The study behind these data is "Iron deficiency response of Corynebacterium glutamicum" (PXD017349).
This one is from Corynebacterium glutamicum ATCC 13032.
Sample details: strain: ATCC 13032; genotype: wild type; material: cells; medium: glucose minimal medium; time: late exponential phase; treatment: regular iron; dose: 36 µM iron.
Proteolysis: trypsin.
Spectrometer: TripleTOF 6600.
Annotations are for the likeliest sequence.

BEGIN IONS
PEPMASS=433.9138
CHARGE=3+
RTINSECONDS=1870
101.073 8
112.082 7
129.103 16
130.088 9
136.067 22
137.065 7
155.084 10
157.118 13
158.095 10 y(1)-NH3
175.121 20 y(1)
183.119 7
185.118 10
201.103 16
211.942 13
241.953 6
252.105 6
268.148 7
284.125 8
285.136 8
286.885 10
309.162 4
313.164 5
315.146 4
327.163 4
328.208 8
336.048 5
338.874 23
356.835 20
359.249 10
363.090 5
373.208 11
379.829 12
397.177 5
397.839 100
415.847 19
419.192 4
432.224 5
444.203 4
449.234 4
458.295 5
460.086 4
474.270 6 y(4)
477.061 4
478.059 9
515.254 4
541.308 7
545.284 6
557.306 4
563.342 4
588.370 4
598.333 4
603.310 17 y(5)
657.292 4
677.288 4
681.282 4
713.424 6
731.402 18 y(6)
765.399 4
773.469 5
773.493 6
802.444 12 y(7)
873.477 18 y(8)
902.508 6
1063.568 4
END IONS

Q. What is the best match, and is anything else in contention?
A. IAEIAAKEDLAR [confident, 99%]